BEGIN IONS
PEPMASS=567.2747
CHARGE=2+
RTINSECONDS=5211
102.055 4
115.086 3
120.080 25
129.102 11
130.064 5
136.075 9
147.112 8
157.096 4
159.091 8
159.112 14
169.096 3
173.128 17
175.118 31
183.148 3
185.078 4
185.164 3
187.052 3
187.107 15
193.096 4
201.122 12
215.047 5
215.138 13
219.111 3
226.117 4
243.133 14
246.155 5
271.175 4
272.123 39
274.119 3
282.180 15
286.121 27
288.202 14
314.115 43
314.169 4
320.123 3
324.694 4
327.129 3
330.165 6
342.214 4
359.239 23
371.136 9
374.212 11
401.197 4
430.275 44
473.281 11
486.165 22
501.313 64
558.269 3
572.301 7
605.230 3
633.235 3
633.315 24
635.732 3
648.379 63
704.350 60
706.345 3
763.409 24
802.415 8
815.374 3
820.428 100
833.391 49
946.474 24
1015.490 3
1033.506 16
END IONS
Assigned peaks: y(1) at 175.118 | y(2) at 288.202 | y(3) at 359.239 | y(4) at 430.275 | y(5) at 501.313 | y(6) at 648.379 | y(6)^2+ at 324.694 | y(7) at 763.409 | y(8) at 820.428 | b(2) at 215.047 | b(3) at 314.115 | b(4) at 371.136 | b(5) at 486.165 | b(6) at 633.235 | y(2)-NH3 at 271.175 | y(3)-NH3 at 342.214 | y(8)-H2O at 802.415 | a(2) at 187.052 | a(3) at 286.121 | precursor-H2O^2+ at 558.269 | int VG-CO at 129.102 | int VG at 157.096 | int FA at 219.111 | int VGD at 272.123 | int GDF at 320.123 | imm(F) at 120.080
Candidate sequences:
1. C(pyrocam)AVGDFAAAIR | 0.75

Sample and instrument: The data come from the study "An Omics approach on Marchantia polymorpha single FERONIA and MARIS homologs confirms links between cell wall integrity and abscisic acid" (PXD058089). The sample material stems from Marchantia polymorpha. Sample conditions: run type: fraction series; material: thallus with rhizoids; pooled conditions: Tak-1, Tak-2, Mpfer-1, Mpmri-1; extract: strong cation exchange fractionation; fraction: SCX fraction 6. Digestion enzyme: trypsin. Instrument = Q Exactive Plus; fragmentation = HCD.